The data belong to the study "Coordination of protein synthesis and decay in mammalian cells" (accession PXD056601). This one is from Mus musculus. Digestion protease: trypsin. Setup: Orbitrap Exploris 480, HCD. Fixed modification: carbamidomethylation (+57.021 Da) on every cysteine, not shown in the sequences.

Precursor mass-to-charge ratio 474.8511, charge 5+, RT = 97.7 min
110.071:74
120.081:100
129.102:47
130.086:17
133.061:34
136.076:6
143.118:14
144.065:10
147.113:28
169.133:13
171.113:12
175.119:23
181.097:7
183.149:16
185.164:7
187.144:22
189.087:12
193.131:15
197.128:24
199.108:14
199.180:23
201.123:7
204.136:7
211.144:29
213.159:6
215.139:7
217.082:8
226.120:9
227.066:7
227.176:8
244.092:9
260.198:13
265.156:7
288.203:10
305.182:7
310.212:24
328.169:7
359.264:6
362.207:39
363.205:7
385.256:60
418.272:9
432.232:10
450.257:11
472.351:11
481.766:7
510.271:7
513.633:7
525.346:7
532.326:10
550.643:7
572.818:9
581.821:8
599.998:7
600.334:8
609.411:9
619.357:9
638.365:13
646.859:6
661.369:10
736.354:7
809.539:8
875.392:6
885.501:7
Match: DQDTLMQHGIHDGLTVHLVIK
Confidence in the match: 90%
Could also be: -
Mass error: +1.2 ppm
Share of listed intensity explained: 25%
Cleavages seen: 8 of 20
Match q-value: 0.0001
Source protein: Ubiquilin-2 (Ubqln2, Q9QZM0)
Position in protein: 83-103
Observed mass: 2369.219 Da
Peak identities: H immonium 110.07; y1-H2O 129.10; y1-NH3 130.09; y1 147.11; b2-NH3 227.07; b2 244.09; y2 260.20; y3 359.26; y4 472.35; y14+++ 513.63; y16+++ 600.00; y16+++ isotope 600.33; y5 609.41